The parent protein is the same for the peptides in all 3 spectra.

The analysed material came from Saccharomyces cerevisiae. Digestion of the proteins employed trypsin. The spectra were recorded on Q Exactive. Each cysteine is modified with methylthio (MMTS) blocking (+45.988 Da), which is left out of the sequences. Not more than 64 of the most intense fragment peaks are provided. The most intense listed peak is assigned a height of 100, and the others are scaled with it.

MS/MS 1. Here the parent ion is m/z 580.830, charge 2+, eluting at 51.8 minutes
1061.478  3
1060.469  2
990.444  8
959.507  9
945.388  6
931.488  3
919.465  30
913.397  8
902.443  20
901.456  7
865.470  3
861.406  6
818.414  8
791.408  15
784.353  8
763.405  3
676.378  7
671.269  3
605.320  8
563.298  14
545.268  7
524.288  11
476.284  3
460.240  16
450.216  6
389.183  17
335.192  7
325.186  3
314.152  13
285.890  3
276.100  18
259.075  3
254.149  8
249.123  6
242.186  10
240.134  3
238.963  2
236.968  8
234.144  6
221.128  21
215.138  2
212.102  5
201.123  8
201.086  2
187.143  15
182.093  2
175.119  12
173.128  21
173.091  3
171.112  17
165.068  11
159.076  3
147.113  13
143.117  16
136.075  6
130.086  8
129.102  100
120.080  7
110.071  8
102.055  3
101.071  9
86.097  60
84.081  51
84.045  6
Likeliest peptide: IKQDLLDSTK
Reliability: 0.99
Fragment annotation: 129.102 y1-H2O, 86.097 imm. L/I, 84.081 imm. K-NH3, 919.465 y8, 902.443 y8-NH3, 460.240 y8^2, 791.408 y7, 563.298 y5, 147.113 y1, 524.288 y9^2, 242.186 b2, 101.071 imm. Q, 130.086 y1-NH3, 901.456 y8-H2O, 676.378 y6, 335.192 y3, 450.216 y4, 84.045 imm. Q-NH3

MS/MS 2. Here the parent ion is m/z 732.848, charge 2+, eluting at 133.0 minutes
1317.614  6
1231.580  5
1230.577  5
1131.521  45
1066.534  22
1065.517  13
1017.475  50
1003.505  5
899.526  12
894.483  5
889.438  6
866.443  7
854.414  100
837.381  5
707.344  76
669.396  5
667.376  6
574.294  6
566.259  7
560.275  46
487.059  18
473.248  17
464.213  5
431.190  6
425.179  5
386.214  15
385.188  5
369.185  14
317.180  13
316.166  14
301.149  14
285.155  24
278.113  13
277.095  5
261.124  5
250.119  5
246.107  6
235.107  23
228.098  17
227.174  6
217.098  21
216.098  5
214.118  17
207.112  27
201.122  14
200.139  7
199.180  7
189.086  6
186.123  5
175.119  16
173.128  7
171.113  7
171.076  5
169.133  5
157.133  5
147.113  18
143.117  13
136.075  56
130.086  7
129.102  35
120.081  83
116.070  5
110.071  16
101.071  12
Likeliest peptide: FSVNYFFSSPNR
Reliability: 0.99
Fragment annotation: 854.414 y7, 120.081 imm. F, 707.344 y6, 136.075 imm. Y, 1017.475 y8, 560.275 y5, 1131.521 y9, 207.112 a2, 235.107 b2, 217.098 b2-H2O, 214.118 internal VN, 473.248 y4, 175.119 y1, 386.214 y3, 301.149 internal SVN, 369.185 y3-NH3, 316.166 b3-H2O, 278.113 internal NY, 566.259 y9^2, 431.190 b4-NH3, 1317.614 y11, 425.179 internal NYF, 464.213 internal SVNY, 1231.580 y10 13C, 250.119 internal NY-CO, 1230.577 y10, 186.123 internal VN-CO, 837.381 y7-NH3

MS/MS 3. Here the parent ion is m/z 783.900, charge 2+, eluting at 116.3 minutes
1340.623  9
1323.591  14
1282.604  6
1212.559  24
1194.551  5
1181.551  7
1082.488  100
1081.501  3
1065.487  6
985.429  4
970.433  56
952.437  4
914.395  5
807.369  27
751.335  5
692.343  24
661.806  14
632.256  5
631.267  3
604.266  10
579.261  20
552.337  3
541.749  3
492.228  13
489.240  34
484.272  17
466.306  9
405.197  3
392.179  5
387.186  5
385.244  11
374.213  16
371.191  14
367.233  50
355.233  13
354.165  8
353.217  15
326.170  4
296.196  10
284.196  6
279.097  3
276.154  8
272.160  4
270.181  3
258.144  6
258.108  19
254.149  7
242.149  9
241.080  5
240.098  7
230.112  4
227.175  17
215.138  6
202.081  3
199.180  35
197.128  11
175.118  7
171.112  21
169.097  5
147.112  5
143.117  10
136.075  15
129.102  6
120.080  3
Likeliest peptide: LLQEIYDLSSEEK
Reliability: 0.99
Fragment annotation: 970.433 y8, 199.180 a2, 807.369 y7, 1212.559 y10, 692.343 y6, 579.261 y5, 258.108 internal QE, 484.272 b4, 227.175 b2, 136.075 imm. Y, 1323.591 y11-NH3, 661.806 y11-H2O^2, 371.191 internal LQE, 355.233 b3, 492.228 y4, 242.149 internal LQ, 1340.623 y11, 276.154 y2, 240.098 internal QE-H2O, 129.102 y1-H2O, 258.144 y2-H2O, 387.186 y3-H2O, 147.112 y1, 1194.551 y10-H2O, 392.179 internal IYD, 230.112 internal QE-CO, 405.197 y3, 279.097 internal YD

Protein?
Cullin-3 (CUL3, P53202).

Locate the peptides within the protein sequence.
LLQEIYDLSSEEK (284-296), IKQDLLDSTK (409-418), FSVNYFFSSPNR (632-643).

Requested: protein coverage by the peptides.
5% of the protein: 35 of 744 residues.